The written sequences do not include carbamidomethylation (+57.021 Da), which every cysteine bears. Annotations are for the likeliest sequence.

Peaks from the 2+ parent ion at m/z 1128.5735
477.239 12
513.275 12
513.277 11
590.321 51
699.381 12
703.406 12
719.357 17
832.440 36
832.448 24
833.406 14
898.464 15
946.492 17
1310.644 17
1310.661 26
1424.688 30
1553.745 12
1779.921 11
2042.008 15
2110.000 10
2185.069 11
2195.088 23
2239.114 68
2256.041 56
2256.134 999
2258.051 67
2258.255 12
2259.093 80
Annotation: b4 at 477.239 | y4 at 513.277 | b5 at 590.321 | y6 at 699.381 | b6 at 703.406 | b7 at 832.448 | y8 at 898.464 | b8 at 946.492 | y11 at 1310.644 | y12 at 1424.688 | y13 at 1553.745 | y15 at 1779.921 | y17 at 2042.008 | b18 at 2110.000 | prec at 2256.134
Likeliest peptide: ITDFILENPEWQASVQTHK
How sure: high
Modified residues: none
Elemental formula: C102H154N26O32
Calculated monoisotopic mass: 2255.1222 Da
Intensity explained: 75%
Cleavages seen: 10 of 18
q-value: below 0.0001
Organism: Chryseobacterium nematophagum
Neutral mass: 2255.132 Da
Order not fixed by the main ion series: I1-T2, D3-F4, P9-W11, Q12-A13, S14-V15, Q16-H18

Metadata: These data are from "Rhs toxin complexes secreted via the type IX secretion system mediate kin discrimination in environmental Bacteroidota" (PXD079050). Sample source (organism): Chryseobacterium nematophagum. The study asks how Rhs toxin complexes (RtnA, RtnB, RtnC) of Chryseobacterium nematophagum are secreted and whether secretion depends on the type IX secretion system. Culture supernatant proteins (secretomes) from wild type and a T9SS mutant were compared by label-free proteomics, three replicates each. Sample details: material: culture supernatant (secreted proteins); time: overnight culture; extract: TCA precipitation. Proteolytic enzyme: trypsin. Spectra from timsTOF HT.